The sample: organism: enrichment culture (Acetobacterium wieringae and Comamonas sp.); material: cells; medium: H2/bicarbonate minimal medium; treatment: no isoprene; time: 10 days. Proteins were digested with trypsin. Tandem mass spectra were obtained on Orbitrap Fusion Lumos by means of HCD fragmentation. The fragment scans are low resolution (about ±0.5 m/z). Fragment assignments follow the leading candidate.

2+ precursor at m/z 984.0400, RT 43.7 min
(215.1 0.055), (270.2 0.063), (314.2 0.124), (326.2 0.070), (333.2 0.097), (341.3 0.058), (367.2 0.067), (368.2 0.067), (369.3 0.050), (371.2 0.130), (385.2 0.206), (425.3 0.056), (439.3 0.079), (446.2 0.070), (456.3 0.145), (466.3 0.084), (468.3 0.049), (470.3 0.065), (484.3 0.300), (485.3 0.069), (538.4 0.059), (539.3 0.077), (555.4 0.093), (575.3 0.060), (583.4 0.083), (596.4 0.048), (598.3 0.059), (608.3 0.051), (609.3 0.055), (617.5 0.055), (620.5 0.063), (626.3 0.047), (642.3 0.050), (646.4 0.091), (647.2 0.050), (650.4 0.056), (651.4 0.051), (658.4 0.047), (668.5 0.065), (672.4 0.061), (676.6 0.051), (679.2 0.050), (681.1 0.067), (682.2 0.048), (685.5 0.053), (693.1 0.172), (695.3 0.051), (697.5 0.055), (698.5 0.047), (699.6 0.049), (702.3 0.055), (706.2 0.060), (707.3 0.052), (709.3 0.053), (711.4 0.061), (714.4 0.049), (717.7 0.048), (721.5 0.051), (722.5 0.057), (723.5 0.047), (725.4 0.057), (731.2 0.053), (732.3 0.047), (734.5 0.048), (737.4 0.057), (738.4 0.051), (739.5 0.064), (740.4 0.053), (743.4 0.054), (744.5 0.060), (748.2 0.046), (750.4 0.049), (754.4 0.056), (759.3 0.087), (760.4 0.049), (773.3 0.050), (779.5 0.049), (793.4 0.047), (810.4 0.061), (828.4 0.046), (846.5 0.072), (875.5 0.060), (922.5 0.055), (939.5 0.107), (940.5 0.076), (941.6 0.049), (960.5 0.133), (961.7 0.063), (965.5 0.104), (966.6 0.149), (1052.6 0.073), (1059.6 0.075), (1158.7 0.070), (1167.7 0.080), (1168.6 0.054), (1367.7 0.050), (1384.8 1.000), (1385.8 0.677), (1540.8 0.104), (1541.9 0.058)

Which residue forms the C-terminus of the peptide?
Lysine, i.e. K.

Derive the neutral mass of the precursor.
Computed: 1966.065 Da. Method: (m/z − 1.00728) × 2.

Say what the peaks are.
333.2 (y(3)) | 446.2 (y(4)) | 575.3 (y(5)) | 646.4 (y(6)) | 759.3 (y(7)) | 846.5 (y(8)) | 960.5 (y(9)) | 1059.6 (y(10)) | 1158.7 (y(11)) | 1384.8 (y(13)) | 693.1 (y(13)(2+)) | 1540.8 (y(15)) | 215.1 (b(2)) | 314.2 (b(3)) | 484.3 (b(5)) | 583.4 (b(6)) | 828.4 (y(8)-18) | 1367.7 (y(13)-17) | 466.3 (b(5)-18) | 456.3 (a(5)) | 555.4 (a(6)) | 485.3 (b(5) isotope) | 647.2 (y(6) isotope) | 760.4 (y(7) isotope) | 961.7 (y(9) isotope) | 1385.8 (y(13) isotope) | 1541.9 (y(15) isotope)

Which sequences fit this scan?
VDVLGVPEVVNSLAELDAK
Certainty: 99%

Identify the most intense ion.
Assignment for m/z 1384.8: y(13), i.e. the last 13 residues (PEVVNSLAELDAK), charge 1+.

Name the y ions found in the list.
y3, y4, y5, y6, y7, y8, y9, y10, y11, y13 and y15.